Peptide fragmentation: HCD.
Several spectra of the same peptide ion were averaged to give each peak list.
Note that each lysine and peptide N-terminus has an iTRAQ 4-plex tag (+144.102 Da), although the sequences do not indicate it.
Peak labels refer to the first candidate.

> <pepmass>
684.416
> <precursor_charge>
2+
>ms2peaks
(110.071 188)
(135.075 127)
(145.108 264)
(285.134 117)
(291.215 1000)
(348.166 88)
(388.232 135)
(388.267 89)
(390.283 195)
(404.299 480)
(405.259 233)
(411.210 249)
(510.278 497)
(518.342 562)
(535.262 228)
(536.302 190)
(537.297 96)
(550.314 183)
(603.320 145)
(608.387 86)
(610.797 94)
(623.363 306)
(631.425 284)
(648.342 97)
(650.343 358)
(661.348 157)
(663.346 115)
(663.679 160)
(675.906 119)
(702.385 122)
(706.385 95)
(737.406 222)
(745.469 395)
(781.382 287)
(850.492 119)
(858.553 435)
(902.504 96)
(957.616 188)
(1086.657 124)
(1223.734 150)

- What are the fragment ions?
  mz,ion
110.071,H immonium
145.108,tag ion
291.215,y1
404.299,y2
411.210,b2
510.278,b3
518.342,y3
623.363,b4
631.425,y4
675.906,parent-NH3++
737.406,b5
745.469,y5
850.492,b6
858.553,y6
957.616,y7
1086.657,y8

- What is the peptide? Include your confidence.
  1. HEVININLK (0.99)

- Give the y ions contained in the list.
  y1, y2, y3, y4, y5, y6, y7 and y8.

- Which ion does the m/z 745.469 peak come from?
  The peak at m/z 745.469 comes from y5, that is, the last 5 residues (NINLK), charge 1+.